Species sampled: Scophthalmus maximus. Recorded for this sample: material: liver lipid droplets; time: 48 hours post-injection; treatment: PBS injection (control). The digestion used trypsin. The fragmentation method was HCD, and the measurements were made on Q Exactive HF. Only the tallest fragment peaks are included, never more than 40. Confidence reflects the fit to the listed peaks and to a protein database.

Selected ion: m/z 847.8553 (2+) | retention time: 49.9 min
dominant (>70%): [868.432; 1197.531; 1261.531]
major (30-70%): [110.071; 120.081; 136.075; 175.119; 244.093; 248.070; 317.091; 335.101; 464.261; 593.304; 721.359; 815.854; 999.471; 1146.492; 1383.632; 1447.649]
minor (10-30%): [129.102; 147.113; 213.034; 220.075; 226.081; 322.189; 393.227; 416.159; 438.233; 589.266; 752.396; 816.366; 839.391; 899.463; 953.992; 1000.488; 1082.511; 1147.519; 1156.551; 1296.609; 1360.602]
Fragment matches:
175.119,y1
322.189,y2
393.227,y3
464.261,y4
593.304,y5
721.359,y6
868.432,y7
999.471,y8
1261.531,y10
1360.602,y11
1447.649,y12
248.070,b2
335.101,b3
1082.511,y9-CH4SO
1197.531,y10-CH4SO
1296.609,y11-CH4SO
1383.632,y12-CH4SO
317.091,b3-H2O
416.159,b4-H2O
220.075,a2
815.854,precursor-CH4SO(2+)
120.081,imm. F
Ranked matches:
* SC(cam)SVDM(ox)MFQEAAFR (confidence 95%)
Elemental formula: C70H107N19O24S3; Theoretical neutral mass: 1693.6898 Da; Bond coverage: 11 of 13; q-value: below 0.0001; Observed mass: 1693.696 Da